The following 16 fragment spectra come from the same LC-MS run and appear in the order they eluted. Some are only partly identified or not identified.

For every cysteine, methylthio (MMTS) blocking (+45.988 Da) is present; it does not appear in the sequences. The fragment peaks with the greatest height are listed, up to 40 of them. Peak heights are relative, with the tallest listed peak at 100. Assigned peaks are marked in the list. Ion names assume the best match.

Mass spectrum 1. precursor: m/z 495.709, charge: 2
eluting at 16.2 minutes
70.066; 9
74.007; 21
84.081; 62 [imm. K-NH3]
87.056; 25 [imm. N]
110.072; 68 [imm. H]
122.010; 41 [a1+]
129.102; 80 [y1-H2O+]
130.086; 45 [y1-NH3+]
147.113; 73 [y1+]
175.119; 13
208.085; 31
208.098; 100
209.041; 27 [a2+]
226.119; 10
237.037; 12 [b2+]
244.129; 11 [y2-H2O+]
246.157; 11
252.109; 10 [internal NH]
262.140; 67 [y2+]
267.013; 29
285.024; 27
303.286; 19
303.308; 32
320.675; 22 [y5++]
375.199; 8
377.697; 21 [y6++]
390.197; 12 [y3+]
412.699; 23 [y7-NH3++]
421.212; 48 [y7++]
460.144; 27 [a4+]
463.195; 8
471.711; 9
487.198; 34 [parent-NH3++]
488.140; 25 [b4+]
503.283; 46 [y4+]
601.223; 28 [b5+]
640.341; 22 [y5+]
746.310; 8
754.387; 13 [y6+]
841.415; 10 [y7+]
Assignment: CSNHLQDK
P(correct): 0.99
Other candidates: nothing close
Formula: C38H63N13O14S2; Calculated mass: 989.4059 Da; Stretches of unproven order: none

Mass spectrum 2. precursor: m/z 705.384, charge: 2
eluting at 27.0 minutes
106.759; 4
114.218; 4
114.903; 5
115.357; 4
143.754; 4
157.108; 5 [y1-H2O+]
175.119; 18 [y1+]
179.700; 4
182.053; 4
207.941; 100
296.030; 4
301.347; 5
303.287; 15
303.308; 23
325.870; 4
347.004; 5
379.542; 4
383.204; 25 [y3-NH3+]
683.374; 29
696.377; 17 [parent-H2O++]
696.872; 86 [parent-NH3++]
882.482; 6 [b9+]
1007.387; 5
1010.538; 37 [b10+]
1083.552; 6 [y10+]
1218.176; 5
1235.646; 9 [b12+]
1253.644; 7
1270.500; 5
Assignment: RAVSGNTPVQPQR
P(correct): 0.90
Other candidates: nothing close
Formula: C58H100N22O19; Calculated mass: 1408.7535 Da; Stretches of unproven order: R1-V3, S4-V9, P11-Q12

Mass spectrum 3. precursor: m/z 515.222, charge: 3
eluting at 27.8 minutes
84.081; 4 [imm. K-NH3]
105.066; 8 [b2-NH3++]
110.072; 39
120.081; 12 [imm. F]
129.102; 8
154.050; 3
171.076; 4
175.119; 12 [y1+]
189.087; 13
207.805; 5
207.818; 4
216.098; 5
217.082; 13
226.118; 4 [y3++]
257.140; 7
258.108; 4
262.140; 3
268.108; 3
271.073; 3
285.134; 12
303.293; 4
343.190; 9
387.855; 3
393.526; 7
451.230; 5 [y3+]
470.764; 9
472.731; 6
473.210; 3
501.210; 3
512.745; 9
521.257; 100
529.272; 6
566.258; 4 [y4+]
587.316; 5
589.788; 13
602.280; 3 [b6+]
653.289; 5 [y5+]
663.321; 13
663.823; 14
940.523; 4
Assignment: KPSSSDSSDSDFER
P(correct): 0.90
Other candidates: nothing close
Formula: C61H94N18O29; Calculated mass: 1542.6434 Da; Stretches of unproven order: K1-D6, S7-D9, F12-E13

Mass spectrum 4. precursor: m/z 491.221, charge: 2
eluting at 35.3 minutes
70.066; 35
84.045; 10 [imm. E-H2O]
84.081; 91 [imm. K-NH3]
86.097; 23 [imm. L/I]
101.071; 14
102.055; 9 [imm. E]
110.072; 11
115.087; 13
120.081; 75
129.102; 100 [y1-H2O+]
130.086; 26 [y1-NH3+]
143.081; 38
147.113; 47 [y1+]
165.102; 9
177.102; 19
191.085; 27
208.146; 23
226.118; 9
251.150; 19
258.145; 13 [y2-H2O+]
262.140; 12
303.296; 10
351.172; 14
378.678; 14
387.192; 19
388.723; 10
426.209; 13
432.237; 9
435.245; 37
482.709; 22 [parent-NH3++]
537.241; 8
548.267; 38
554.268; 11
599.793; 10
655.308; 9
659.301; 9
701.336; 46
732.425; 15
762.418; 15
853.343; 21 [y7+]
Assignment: KADCELEK
P(correct): 0.90
Other candidates: nothing close
Formula: C39H68N10O15S2; Calculated mass: 980.4307 Da; Stretches of unproven order: A2-E7

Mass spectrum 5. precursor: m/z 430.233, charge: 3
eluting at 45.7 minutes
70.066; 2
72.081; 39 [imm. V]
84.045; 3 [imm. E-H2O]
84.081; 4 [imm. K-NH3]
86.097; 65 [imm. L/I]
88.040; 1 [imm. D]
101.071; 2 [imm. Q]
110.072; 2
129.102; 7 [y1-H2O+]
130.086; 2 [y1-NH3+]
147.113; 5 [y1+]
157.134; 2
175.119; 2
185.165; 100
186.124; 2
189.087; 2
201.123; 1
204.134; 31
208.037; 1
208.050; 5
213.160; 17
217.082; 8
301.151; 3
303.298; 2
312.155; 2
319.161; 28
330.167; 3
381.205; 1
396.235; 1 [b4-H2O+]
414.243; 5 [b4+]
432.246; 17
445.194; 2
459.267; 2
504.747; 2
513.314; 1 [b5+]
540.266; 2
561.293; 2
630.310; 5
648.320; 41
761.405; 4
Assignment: RGLSVDSAQEVK
P(correct): 0.90
Other candidates: nothing close
Formula: C53H93N17O20; Calculated mass: 1287.6783 Da; Stretches of unproven order: R1-S4, D6-V11

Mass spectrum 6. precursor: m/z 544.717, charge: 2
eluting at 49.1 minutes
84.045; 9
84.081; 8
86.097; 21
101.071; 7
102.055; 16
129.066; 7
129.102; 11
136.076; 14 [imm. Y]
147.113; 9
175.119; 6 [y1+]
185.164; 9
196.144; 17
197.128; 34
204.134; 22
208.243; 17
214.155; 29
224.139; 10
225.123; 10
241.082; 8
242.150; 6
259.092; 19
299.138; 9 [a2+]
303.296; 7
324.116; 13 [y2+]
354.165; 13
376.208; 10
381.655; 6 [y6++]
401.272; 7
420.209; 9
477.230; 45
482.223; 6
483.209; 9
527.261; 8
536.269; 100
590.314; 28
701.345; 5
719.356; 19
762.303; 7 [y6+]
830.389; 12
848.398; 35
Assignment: YYSHVDCR
P(correct): 0.90
Other candidates: nothing close
Formula: C46H65N13O14S2; Calculated mass: 1087.4215 Da; Stretches of unproven order: S3-D6

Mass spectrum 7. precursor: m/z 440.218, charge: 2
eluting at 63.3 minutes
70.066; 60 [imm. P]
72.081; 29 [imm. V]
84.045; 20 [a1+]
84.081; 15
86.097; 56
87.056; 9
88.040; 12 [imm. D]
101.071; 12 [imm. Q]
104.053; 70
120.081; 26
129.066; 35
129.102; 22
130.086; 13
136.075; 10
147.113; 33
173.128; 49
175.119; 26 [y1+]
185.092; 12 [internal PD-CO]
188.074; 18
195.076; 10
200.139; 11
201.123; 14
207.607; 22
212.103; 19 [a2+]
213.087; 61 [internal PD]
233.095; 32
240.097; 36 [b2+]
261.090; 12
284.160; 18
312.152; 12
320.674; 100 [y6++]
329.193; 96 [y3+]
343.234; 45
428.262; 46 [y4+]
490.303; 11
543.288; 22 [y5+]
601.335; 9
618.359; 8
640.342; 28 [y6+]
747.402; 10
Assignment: [-17.0265]-QQPDVPGR
P(correct): 0.99
Other candidates: nothing close
Formula: C37H58N12O13; Calculated mass: 878.4246 Da; Stretches of unproven order: Q1-Q2, P6-G7

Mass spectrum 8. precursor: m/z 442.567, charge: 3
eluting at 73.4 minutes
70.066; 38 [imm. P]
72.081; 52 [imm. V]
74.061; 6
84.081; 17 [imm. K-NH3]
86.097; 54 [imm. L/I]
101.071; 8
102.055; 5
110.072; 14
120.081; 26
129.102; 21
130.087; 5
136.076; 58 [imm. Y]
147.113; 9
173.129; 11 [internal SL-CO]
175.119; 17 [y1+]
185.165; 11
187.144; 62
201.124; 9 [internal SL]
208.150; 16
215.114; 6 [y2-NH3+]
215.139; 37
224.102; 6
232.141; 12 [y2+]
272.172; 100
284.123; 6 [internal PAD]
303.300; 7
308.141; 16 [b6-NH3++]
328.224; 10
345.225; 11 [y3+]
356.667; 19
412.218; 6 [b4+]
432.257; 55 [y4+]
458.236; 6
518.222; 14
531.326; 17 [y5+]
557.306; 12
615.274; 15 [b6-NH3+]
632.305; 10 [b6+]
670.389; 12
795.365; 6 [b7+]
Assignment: KPADYGYVSLGR
P(correct): 0.99
Other candidates: nothing close
Formula: C60H92N16O18; Calculated mass: 1324.6776 Da; Stretches of unproven order: K1-D4, Y5-G6

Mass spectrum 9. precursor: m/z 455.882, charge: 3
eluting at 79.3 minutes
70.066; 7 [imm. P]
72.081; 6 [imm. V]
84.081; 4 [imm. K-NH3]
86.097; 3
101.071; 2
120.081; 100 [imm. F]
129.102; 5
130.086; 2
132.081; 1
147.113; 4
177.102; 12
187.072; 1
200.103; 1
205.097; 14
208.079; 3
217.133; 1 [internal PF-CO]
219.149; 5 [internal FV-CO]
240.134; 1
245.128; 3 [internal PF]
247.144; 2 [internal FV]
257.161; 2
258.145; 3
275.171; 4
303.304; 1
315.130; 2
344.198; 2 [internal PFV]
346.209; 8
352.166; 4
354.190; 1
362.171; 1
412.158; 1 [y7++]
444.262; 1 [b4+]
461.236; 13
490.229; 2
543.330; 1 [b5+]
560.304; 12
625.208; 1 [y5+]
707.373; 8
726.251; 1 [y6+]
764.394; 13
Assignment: KAPFVPTDECGR
P(correct): 0.90
Other candidates: nothing close
Formula: C58H92N16O18S2; Calculated mass: 1364.6217 Da; Stretches of unproven order: K1-F4, D8-R12
Looks chimeric with: FGFVDAQK, 2+, precursor 456.24. Ions: y1+ 147.113, b2+ 205.097, y2+ 275.171, y3+ 346.209, b3+ 352.166, y4+ 461.236, y5+ 560.304, y6+ 707.373, y7+ 764.394

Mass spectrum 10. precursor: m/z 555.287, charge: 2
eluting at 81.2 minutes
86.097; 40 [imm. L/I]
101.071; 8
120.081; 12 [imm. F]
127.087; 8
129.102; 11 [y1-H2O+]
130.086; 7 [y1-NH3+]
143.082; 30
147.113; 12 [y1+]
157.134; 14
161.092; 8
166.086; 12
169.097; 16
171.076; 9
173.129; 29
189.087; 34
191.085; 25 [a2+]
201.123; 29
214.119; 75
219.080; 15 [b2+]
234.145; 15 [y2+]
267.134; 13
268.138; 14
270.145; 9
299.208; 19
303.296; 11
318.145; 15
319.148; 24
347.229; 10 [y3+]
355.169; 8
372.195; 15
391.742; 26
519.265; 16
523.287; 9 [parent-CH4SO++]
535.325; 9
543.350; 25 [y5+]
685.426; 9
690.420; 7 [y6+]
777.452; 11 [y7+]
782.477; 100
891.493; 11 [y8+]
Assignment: M[+15.9949]ANSFPVLSK
P(correct): 0.99
Other candidates: nothing close
Formula: C49H80N12O15S; Calculated mass: 1108.5587 Da; Stretches of unproven order: M1-A2, P6-V7

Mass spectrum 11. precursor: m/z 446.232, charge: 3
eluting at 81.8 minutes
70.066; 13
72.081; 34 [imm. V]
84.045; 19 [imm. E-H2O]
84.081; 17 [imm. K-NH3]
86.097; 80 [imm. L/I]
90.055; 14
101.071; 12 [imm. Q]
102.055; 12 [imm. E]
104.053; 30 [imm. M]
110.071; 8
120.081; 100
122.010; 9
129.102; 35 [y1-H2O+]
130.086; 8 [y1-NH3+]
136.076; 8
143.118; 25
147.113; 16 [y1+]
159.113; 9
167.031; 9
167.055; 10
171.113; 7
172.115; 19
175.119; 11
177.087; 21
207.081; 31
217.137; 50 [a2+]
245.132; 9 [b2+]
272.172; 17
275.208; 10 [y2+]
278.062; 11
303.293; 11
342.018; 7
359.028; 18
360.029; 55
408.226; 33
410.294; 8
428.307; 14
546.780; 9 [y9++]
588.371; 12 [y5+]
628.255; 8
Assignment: MICQQVEAIKK
P(correct): 0.90
Other candidates: nothing close
Formula: C56H101N15O16S3; Calculated mass: 1335.6713 Da; Stretches of unproven order: M1-I2, C3-V6, E7-I9

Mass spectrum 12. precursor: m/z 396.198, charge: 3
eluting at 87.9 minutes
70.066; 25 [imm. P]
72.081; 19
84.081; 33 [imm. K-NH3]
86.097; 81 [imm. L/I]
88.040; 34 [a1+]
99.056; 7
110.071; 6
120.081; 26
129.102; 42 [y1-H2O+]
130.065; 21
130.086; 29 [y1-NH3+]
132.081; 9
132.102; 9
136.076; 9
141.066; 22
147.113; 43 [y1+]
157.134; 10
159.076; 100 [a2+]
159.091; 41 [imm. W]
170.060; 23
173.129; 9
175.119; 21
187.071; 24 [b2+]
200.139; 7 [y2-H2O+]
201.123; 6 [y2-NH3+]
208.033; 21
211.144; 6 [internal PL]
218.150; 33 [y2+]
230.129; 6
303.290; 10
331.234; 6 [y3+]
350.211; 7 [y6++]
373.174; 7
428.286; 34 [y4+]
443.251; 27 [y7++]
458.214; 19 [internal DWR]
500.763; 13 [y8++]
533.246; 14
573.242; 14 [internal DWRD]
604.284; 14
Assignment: DADWRDPLAK
P(correct): 0.99
Other candidates: nothing close
Formula: C52H79N15O17; Calculated mass: 1185.5778 Da; Stretches of unproven order: D1-A2, R5-D6

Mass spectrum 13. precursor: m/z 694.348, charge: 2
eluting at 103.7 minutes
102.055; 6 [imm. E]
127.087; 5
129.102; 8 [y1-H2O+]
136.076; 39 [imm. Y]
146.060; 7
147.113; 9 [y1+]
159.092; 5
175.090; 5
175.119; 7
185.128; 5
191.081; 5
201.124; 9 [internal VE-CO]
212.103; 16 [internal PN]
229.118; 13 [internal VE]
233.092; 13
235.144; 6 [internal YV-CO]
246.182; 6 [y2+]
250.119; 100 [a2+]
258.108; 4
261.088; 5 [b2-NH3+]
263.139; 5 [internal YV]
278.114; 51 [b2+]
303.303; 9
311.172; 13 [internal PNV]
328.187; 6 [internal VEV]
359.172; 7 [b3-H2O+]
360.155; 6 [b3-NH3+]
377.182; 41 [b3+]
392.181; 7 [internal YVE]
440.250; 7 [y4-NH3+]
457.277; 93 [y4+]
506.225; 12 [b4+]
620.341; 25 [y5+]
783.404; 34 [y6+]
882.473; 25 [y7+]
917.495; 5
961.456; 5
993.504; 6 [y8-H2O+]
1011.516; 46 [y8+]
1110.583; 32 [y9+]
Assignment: NYVEVYYPNVK
P(correct): 0.99
Other candidates: nothing close
Formula: C66H94N14O19; Calculated mass: 1386.6820 Da; Stretches of unproven order: N1-Y2, P8-N9

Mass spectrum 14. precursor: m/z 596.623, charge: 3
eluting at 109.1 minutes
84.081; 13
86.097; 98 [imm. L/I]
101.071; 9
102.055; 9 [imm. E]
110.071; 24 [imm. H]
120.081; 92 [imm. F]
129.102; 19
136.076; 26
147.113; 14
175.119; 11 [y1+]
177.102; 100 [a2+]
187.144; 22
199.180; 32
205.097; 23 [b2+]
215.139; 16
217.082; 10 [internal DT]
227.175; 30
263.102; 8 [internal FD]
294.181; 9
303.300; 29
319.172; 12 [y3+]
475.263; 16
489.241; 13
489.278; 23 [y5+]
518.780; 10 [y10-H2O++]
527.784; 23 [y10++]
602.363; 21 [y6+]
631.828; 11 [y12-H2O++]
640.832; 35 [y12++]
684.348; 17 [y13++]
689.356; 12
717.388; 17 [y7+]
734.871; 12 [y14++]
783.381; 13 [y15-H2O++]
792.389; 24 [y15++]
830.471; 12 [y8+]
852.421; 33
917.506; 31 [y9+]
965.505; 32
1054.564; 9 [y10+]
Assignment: GFDTSPEHSLDLGISGR
P(correct): 0.99
Other candidates: nothing close
Formula: C76H118N22O28; Calculated mass: 1786.8486 Da; Stretches of unproven order: G1-F2, P6-E7, G13-I14, S15-G16

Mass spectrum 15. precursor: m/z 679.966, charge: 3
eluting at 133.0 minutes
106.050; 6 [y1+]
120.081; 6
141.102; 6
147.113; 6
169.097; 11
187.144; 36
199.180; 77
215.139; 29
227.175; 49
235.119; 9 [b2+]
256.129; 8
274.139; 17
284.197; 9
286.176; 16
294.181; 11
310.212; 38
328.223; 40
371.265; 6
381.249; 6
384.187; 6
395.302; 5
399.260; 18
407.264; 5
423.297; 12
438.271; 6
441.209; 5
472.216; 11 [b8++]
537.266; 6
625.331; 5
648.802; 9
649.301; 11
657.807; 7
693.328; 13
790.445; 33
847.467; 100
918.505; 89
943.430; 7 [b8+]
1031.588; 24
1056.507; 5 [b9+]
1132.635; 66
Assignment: HPHDIIDDINSWCSGVPS
P(correct): 0.60
Other candidates: nothing close

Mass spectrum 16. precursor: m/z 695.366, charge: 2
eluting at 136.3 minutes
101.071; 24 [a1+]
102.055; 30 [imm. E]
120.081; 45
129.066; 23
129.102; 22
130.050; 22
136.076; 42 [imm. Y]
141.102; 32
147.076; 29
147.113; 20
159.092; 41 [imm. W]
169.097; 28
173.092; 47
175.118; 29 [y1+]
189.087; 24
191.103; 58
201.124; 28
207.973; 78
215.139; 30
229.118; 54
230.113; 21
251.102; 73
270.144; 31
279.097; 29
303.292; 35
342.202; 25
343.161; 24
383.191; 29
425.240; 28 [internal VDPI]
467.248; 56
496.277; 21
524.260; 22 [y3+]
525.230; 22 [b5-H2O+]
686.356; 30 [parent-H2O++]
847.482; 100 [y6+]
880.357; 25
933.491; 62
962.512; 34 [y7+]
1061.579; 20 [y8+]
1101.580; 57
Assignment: QAEVDPILWYR
P(correct): 0.85
Other candidates: nothing close
Formula: C65H96N16O18; Calculated mass: 1388.7089 Da; Stretches of unproven order: Q1-E3, P6-L8, W9-Y10

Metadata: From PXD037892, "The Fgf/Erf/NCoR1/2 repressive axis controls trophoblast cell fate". In terms of species, the sample is from Mus musculus. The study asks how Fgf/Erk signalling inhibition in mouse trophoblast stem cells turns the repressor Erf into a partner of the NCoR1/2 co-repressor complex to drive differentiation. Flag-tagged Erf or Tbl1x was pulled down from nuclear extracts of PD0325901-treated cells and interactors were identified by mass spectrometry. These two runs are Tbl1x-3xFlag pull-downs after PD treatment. The sample: strain: TSGFP trophoblast stem cell line; material: trophoblast stem cells; genotype: Tbl1x-3xFlag overexpression; treatment: PD0325901; dose: 3 µM; extract: anti-FLAG co-immunoprecipitation of nuclear extract, on-bead digest; method: Q Exactive HF. Peptides were generated by digestion with trypsin. Fragmentation was carried out by HCD.